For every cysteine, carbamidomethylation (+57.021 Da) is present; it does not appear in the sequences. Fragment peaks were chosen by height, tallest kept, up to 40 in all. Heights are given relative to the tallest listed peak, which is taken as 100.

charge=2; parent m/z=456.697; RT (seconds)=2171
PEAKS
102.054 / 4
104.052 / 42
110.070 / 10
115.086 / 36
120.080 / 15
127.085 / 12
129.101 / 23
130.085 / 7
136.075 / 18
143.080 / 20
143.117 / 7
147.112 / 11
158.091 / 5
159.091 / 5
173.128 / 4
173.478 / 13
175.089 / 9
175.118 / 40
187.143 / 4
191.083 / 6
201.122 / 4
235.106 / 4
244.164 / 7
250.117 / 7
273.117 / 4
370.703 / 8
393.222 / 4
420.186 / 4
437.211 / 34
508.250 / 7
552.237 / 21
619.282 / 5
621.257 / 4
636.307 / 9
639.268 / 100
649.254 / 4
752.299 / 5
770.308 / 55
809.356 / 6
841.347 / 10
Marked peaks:
mz,ion
175.118,y1+ +R
437.211,y3+ +FD
552.237,y4+ +D
639.268,y5+ +S
770.308,y6+ +M
841.347,y7+ +A
143.080,b2+ +AA
158.091,y1-NH3+
273.117,y2-NH3+
420.186,y3-NH3+
621.257,y5-H2O+
752.299,y6-H2O+
115.086,a2+
104.052,M immonium
120.080,F immonium
Interpretation: AAMSDFDR
Assignment confidence: 99%
Other candidates: n/a
Bonds covered: 6 of 7
Organism: Labeo rohita
Neutral mass: 911.379 Da
Order taken from the database: F6-D7

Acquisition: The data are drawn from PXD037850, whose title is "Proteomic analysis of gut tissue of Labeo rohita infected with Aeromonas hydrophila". Source species: Labeo rohita. Conditions of this sample: material: intestine tissue; treatment: vehicle (PBS injection); time: 48 hours post infection. The sample was digested using trypsin. The mass spectrometer used was Orbitrap Fusion, with HCD as the fragmentation method.